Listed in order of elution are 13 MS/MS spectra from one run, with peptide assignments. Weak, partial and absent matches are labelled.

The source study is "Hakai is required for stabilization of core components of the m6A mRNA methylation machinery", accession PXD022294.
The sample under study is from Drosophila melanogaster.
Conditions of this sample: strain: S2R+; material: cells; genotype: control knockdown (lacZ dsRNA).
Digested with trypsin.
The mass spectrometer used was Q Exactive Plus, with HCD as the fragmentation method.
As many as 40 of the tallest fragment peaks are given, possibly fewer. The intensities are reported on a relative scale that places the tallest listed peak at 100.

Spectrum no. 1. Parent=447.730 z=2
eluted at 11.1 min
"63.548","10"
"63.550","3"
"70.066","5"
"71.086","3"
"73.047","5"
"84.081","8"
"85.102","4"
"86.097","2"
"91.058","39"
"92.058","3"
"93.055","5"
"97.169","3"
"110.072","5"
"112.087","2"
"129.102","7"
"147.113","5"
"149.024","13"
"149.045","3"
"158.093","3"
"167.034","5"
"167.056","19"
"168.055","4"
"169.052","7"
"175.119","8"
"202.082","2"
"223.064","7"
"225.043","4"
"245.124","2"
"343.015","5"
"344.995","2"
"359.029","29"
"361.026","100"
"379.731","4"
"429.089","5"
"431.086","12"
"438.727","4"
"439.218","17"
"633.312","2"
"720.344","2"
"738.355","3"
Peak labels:
| m/z | ion |
|---|---|
| 175.119 | y1 |
| 738.355 | y7 |
| 633.312 | b6 |
| 720.344 | b7 |
| 158.093 | y1-NH3 |
| 245.124 | y2-NH3 |
| 438.727 | precursor-H2O^2 |
| 439.218 | precursor-NH3^2 |
| 112.087 | immonium R-NH3 |
Peptide: RGNYAASR
Probability: 0.65
Runners-up: another sequence or form (0.35)

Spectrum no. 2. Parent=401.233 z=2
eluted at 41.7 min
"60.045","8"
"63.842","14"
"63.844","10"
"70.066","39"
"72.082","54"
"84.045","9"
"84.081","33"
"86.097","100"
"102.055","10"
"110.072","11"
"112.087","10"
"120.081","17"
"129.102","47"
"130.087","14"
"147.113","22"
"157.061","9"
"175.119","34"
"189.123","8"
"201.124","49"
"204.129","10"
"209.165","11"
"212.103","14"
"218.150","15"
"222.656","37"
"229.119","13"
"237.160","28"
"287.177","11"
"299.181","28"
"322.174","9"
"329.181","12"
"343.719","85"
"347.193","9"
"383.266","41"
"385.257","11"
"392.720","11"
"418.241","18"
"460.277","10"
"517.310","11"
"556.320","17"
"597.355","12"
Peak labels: no ion series assigned
Peptide: unassigned

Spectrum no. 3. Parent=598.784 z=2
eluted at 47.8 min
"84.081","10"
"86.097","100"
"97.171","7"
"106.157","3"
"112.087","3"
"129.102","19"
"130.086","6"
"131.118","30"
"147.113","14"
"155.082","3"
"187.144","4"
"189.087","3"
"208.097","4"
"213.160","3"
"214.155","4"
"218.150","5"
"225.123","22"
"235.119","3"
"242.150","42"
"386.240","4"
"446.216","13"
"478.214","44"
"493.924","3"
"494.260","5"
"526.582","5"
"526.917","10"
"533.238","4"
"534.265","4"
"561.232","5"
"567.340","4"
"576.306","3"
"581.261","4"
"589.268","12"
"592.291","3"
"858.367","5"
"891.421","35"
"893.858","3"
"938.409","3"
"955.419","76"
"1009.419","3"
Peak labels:
| m/z | ion |
|---|---|
| 147.113 | y1 |
| 858.367 | y7 |
| 955.419 | y8 |
| 478.214 | y8^2 |
| 242.150 | b2 |
| 129.102 | y1-H2O |
| 130.086 | y1-NH3 |
| 891.421 | y8-CH4SO |
| 446.216 | y8-CH4SO^2 |
| 533.238 | y9-H2O^2 |
| 225.123 | b2-NH3 |
| 214.155 | a2 |
| 155.082 | internal-PG |
| 561.232 | internal-PGNYE |
| 84.081 | immonium K-NH3 |
| 86.097 | immonium L/I |
Peptide: IQPGNYETM[Oxidation]K
Probability: 0.55
Runners-up: another sequence or form (0.45)

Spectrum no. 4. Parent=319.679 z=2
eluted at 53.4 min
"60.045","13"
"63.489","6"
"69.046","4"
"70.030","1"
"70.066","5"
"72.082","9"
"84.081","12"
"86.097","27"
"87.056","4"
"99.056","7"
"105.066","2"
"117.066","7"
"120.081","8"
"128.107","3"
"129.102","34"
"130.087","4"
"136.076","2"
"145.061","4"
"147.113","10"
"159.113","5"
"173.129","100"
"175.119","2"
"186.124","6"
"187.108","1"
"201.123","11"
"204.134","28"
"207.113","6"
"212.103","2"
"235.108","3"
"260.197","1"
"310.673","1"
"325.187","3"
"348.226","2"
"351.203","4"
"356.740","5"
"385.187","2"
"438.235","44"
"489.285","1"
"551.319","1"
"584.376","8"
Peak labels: no ion series assigned
Peptide: no peptide assigned

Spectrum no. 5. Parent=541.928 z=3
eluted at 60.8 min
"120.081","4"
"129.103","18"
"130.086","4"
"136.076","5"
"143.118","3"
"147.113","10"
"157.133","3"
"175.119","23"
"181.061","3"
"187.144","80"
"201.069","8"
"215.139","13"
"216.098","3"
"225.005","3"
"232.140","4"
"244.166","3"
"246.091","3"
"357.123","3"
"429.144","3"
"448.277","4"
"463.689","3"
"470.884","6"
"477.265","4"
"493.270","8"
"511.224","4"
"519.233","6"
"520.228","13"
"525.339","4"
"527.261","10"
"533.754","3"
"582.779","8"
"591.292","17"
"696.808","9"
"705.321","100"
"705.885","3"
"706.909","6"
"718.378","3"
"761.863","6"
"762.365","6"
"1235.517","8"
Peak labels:
| m/z | ion |
|---|---|
| 175.119 | y1 |
| 527.261 | y8^2 |
| 591.292 | y9^2 |
| 705.321 | y10^2 |
| 761.863 | y11^2 |
| 215.139 | b2 |
| 582.779 | y9-NH3^2 |
| 696.808 | y10-NH3^2 |
| 187.144 | a2 |
| 357.123 | internal-C[Nethylmaleimide]Q |
| 762.365 | y11^2 iso1 |
Peptide: TLC[Nethylmaleimide]QINNERHDR
Probability: 0.90
Runners-up: none found
Bonds covered: 5 of 11; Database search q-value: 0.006; Organism: Drosophila melanogaster

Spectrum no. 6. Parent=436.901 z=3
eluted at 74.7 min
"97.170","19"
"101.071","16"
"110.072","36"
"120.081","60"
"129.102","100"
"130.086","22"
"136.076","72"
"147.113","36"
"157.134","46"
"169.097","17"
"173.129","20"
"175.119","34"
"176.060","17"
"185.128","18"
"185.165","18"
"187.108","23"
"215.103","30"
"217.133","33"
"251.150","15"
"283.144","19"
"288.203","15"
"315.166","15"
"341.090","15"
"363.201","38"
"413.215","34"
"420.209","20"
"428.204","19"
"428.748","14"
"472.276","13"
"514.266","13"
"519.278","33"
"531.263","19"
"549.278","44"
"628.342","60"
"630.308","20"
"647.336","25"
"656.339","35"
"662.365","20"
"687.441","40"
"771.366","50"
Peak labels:
| m/z | ion |
|---|---|
| 147.113 | y1 |
| 420.209 | y4 |
| 519.278 | y5 |
| 647.336 | y6 |
| 549.278 | b5 |
| 662.365 | b6 |
| 129.102 | y1-H2O |
| 130.086 | y1-NH3 |
| 630.308 | y6-NH3 |
| 315.166 | y6-H2O^2 |
| 531.263 | b5-H2O |
| 101.071 | immonium Q |
| 120.081 | immonium F |
Peptide: SRFASIQVDSAK
Probability: 0.90
Runners-up: none found
Bonds covered: 5 of 11; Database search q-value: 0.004; Organism: Drosophila melanogaster

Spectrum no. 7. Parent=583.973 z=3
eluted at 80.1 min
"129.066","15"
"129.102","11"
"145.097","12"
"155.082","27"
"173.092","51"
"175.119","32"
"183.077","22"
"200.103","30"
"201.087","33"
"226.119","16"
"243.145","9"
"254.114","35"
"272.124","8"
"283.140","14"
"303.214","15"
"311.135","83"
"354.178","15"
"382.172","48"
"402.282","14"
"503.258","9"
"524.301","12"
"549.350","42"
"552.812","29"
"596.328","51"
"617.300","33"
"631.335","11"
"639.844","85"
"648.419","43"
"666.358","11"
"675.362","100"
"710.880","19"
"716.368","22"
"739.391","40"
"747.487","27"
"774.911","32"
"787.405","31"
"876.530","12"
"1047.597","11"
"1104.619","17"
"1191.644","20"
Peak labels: no ion series assigned
Peptide: unknown

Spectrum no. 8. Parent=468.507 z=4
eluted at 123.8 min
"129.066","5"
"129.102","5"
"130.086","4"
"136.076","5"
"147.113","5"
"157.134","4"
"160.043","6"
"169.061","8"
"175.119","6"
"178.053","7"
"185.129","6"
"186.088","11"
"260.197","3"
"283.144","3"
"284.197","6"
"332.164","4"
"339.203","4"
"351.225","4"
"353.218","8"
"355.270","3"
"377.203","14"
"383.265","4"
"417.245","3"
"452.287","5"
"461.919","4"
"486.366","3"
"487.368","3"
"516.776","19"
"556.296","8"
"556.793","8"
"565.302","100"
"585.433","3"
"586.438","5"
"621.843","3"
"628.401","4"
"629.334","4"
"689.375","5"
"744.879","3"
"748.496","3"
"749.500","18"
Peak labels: no ion series assigned
Peptide: unknown

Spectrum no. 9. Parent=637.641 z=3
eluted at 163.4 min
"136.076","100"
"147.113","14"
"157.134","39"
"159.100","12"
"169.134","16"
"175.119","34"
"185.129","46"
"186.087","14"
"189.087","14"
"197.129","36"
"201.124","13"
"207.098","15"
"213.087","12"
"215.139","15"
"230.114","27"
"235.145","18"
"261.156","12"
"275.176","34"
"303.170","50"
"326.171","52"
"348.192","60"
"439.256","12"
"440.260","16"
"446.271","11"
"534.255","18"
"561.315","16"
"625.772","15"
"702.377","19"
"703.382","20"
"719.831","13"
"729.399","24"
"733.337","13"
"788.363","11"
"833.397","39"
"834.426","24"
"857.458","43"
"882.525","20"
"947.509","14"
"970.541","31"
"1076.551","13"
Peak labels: no ion series assigned
Peptide: no reliable match

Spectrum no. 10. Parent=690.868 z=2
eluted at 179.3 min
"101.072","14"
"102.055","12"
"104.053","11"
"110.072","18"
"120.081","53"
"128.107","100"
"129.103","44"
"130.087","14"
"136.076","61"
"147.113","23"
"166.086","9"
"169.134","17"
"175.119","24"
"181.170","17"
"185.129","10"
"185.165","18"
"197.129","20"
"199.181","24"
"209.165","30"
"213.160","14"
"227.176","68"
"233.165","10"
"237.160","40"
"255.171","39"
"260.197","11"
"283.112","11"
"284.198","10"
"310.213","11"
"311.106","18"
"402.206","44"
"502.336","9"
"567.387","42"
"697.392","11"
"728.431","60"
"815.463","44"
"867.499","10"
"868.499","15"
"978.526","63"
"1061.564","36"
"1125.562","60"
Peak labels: no ion series assigned
Peptide: no reliable match

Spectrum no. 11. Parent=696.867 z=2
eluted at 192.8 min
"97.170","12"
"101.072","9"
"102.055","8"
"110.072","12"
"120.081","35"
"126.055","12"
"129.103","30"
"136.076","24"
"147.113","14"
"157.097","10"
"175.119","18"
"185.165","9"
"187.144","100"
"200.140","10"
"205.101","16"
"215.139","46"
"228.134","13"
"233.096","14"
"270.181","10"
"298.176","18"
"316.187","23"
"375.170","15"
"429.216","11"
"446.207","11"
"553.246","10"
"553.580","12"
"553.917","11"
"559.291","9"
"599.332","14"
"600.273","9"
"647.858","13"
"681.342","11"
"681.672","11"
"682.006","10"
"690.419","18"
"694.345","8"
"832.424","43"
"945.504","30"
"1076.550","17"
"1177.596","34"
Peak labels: no ion series assigned
Peptide: not identified

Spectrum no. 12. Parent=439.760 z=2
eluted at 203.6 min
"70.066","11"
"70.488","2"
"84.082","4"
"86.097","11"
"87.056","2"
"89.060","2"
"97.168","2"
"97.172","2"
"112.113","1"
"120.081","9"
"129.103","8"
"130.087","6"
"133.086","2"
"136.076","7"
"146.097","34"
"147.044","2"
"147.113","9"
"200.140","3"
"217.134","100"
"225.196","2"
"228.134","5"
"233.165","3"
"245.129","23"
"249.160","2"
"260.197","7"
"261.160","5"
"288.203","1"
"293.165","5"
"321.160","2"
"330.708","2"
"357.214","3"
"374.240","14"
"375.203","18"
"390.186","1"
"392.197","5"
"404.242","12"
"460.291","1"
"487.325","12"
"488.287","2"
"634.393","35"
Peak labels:
| m/z | ion |
|---|---|
| 147.113 | y1 |
| 260.197 | y2 |
| 374.240 | y3 |
| 487.325 | y4 |
| 261.160 | b2 |
| 392.197 | b3 |
| 129.103 | y1-H2O |
| 130.087 | y1-NH3 |
| 357.214 | y3-NH3 |
| 233.165 | a2 |
| 84.082 | immonium K-NH3 |
| 86.097 | immonium L/I |
| 87.056 | immonium N |
| 120.081 | immonium F |
Peptide: IFMINLK
Probability: 0.85
Runners-up: another sequence or form (0.15)
Bonds covered: 5 of 6; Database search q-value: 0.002; Organism: Drosophila melanogaster

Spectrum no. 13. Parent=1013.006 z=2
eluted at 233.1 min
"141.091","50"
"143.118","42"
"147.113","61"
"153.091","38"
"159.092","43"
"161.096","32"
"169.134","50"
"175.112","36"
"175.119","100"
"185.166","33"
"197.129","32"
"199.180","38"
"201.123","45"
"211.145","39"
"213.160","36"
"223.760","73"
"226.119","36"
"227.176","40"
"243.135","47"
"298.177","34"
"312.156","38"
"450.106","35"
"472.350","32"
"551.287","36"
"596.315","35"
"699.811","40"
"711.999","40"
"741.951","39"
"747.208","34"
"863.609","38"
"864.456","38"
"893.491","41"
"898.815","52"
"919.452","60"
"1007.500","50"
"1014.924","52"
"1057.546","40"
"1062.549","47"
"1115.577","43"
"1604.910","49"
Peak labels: no ion series assigned
Peptide: no confident match